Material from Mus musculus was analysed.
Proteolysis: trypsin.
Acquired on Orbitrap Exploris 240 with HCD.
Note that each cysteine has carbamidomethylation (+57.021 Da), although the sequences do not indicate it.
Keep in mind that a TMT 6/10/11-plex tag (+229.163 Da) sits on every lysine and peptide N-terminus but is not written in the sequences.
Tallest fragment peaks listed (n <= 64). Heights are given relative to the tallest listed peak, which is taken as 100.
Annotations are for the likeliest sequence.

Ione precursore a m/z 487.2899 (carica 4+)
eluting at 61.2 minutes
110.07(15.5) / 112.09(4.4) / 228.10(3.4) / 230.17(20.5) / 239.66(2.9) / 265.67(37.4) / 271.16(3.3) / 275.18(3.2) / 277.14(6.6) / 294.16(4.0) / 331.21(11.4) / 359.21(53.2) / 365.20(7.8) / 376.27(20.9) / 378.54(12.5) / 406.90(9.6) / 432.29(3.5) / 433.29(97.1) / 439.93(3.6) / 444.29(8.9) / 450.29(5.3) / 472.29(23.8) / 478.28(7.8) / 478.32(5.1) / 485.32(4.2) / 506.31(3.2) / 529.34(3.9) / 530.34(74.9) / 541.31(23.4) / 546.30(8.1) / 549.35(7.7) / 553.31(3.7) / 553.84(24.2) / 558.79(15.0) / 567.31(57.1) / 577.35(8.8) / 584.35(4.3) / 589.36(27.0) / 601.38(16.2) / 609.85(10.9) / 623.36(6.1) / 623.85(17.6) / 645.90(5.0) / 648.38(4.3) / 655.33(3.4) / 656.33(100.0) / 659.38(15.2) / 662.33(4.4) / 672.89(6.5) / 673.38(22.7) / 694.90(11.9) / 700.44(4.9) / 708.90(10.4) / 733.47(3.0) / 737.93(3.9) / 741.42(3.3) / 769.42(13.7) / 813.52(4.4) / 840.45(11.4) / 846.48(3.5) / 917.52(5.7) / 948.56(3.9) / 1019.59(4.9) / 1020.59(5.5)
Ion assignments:
mz,ion
110.07,imm(H)
112.09,imm(R-NH3)
230.17,whole tag
265.67,y3 2+
294.16,HR internal
331.21,a1
359.21,b1
365.20,AHR internal
376.27,y1
378.54,b8 3+
433.29,y2
444.29,a2
472.29,b2
478.28,IAHR internal
485.32,y7 2+
506.31,HRIV internal
530.34,y3
541.31,b3
553.84,y8 2+
558.79,b8-NH3 2+
567.31,b8 2+
584.35,y4-NH3
589.36,y9 2+
601.38,y4
623.85,b9 2+
645.90,y10 2+
656.33,b4
673.38,b10 2+
694.90,y11-NH3 2+
700.44,y5
708.90,b11 2+
737.93,y12 2+
741.42,a5
769.42,b5
813.52,y6
840.45,b6
Proposed sequence: ELS(-h2o)DIAHRIVAPGK
Reliability: 80%
Competing matches: ELSD(-h2o)IAHRIVAPGK [10%]